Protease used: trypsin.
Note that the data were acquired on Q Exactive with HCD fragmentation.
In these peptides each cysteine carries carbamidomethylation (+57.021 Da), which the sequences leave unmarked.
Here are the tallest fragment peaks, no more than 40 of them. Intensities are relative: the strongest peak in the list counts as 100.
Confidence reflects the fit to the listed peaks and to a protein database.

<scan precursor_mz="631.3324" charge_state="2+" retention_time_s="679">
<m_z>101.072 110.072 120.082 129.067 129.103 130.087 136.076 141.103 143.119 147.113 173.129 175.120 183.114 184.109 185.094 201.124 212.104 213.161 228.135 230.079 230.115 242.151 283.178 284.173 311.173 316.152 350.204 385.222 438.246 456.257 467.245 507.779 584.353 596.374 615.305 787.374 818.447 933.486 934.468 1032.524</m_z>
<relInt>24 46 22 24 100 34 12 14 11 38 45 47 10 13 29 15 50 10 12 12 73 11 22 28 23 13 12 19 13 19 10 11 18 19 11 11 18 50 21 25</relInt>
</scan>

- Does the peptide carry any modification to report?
  No, there is none to report.

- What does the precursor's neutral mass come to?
  1260.650 Da, i.e. (m/z − 1.00728) × 2.

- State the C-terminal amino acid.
  Lysine [K].

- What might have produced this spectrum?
  1. GATVDSFKATHK, 99%

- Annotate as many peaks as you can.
  101.07: a2; 110.07: H immonium; 120.08: F immonium; 129.07: b2; 129.10: y1-H2O; 130.09: y1-NH3; 147.11: y1; 173.13: int. TV-CO; 183.11: int. TV-H2O; 201.12: int. TV; 212.10: b3-H2O; 230.12: b3; 284.17: y2; 311.17: b4-H2O; 316.15: int. TVD; 385.22: y3; 438.25: y4-H2O; 456.26: y4; 467.25: y8++; 507.78: y9-H2O++; 584.35: y5; 818.45: y7; 933.49: y8

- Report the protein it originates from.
  Hemerythrin-like domain-containing protein (KsCSTR_33310, Q1Q4G9, Kuenenia stuttgartiensis), residues 2 to 13.

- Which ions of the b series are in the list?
  b2 and b3.

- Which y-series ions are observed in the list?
  y1, y2, y3, y4, y5, y7 and y8.